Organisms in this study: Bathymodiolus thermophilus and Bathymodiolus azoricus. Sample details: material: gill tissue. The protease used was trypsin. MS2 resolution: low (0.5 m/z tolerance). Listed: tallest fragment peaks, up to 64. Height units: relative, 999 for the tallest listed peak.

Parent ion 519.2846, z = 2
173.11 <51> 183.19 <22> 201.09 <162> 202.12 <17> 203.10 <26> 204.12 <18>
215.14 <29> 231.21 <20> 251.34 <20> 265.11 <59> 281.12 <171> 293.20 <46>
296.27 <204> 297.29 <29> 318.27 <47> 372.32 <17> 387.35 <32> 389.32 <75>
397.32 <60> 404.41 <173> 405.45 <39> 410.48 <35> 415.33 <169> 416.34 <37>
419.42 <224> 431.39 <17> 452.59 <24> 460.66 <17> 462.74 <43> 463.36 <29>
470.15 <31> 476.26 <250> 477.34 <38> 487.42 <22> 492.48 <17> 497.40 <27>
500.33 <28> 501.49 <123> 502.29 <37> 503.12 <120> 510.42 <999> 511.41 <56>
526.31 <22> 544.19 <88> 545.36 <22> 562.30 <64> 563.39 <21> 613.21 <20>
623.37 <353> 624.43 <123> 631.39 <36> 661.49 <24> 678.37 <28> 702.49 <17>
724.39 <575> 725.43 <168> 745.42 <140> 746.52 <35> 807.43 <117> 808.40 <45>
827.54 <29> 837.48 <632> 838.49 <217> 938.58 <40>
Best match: VTITFSANGK [almost certain]
Modified residues: none | Elemental formula: C46H76N12O15 | Calculated monoisotopic mass: 1036.5553 Da | Mass error: -0.6 ppm | Explained intensity: 72% | Cleavages seen: 8 of 9 | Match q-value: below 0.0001 | Order not fixed by the main ion series: G9-K10
What each peak is: 173.11: a2, 183.19: b2-H2O, 201.09: b2, 204.12: y2, 296.27: b3-H2O, 318.27: y3, 387.35: a4, 389.32: y4, 397.32: b4-H2O, 415.33: b4, 416.34: b4 isotope, 419.42: y8^2, 476.26: y5, 477.34: y5 isotope, 510.42: prec-H2O^2, 562.30: b5, 563.39: b5 isotope, 623.37: y6, 624.43: y6 isotope, 631.39: b6-H2O, 702.49: b7-H2O, 724.39: y7, 725.43: y7 isotope, 837.48: y8, 838.49: y8 isotope, 938.58: y9